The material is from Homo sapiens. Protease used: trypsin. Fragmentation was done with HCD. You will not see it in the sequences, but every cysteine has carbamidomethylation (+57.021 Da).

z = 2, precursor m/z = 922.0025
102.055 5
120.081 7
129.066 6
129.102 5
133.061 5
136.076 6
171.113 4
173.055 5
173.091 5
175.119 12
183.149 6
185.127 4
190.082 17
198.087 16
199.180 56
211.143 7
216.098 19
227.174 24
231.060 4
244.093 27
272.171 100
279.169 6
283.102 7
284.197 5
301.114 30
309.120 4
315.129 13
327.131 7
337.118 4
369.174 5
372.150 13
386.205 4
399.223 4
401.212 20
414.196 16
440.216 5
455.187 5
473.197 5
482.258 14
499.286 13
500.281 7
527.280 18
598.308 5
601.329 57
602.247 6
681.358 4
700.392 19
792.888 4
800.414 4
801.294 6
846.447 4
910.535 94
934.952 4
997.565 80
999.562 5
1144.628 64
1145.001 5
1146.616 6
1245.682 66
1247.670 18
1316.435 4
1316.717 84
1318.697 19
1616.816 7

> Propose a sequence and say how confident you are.
LLGN(+0.98)QATFSPIVTVEPR
Assignment confidence: 0.98

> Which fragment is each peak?
- y2+, 272.171
- y8+, 910.535
- y12+, 1316.717
- y9+, 997.565
- y11+, 1245.682
- y10+, 1144.628
- y5+, 601.329
- a2+, 199.180
- int. GN(+0.98)Q, 301.114
- int. N(+0.98)Q, 244.093
- b2+, 227.174
- y3+, 401.212
- y6+, 700.392
- int. N(+0.98)Q-CO, 216.098
- b5+, 527.280
- int. LGN(+0.98)Q, 414.196
- int. GN(+0.98)QA, 372.150
- y9++, 499.286
- int. N(+0.98)QA, 315.129
- y1+, 175.119
- y4+, 500.281
- F immonium, 120.081
- y15+, 1616.816
- int. PI, 211.143
- int. PI-CO, 183.149
- int. GN(+0.98), 173.055
- E immonium, 102.055
- int. AT, 173.091
- b3+, 284.197
- b4+, 399.223
- b7-H2O+, 681.358
- int. LG, 171.113

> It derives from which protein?
Ankyrin-1 (ANK1, P16157), residues 1121 to 1137.

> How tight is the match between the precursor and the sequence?
Calculated m/z 922.0016 implies an error of +0.9 ppm.